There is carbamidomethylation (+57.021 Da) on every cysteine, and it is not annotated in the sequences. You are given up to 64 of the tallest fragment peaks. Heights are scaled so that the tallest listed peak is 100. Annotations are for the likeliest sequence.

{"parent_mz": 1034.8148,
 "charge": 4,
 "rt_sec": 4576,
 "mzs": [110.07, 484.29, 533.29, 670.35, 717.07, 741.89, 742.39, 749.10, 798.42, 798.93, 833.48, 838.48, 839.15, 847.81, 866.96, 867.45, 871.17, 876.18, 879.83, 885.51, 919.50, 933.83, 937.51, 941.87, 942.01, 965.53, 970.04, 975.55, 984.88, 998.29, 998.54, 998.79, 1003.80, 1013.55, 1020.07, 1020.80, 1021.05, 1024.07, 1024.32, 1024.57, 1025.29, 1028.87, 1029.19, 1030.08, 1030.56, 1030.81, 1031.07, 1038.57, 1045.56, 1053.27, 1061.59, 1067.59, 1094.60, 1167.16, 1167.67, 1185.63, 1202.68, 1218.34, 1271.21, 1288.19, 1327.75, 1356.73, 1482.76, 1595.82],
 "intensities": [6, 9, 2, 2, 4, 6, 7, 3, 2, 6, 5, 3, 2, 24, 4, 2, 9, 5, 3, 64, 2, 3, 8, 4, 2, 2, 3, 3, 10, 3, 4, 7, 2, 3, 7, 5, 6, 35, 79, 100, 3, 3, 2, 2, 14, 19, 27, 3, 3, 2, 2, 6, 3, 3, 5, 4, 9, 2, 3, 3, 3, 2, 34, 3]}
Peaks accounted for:
- y(5), 533.29
- y(6), 670.35
- y(9), 937.51
- y(10), 1038.57
- y(11), 1185.63
- y(14), 1482.76
- y(14)(2+), 741.89
- y(15)(2+), 798.42
- y(16)(2+), 866.96
- y(21)(2+), 1094.60
- b(17)(2+), 1024.57
- b(18)(3+), 717.07
- b(20)(2+), 1167.16
- b(21)(2+), 1202.68
- b(22)(2+), 1271.21
- b(22)(3+), 847.81
- b(23)(2+), 1327.75
- b(23)(3+), 885.51
- y(9)-H2O, 919.50
- p-NH3(4+), 1030.56
- immonium H, 110.07
- y(14)(2+) 13C, 742.39
- p-NH3(4+) 13C, 1030.81
- p-NH3(4+) 13C2, 1031.07
- b(20)(2+) 13C, 1167.67
Proposed peptide: [+43.0058]-LRVDPVNFKLLSHCLLVTLAAHLPAEFTPAVHASLDK [70%]; else LRVDPVNFK[+43.0058]LLSHCLLVTLAAHLPAEFTPAVHASLDK [20%]

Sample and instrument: Source organism: Homo sapiens. Recorded for this sample: clinical group: histologically normal; time: adult; material: kidney; extract: SDS-PAGE gel protein fractionation; method: gel fractionation, LTQ Orbitrap Velos; fraction: 03. Proteolysis was carried out with trypsin. Dissociation method: HCD.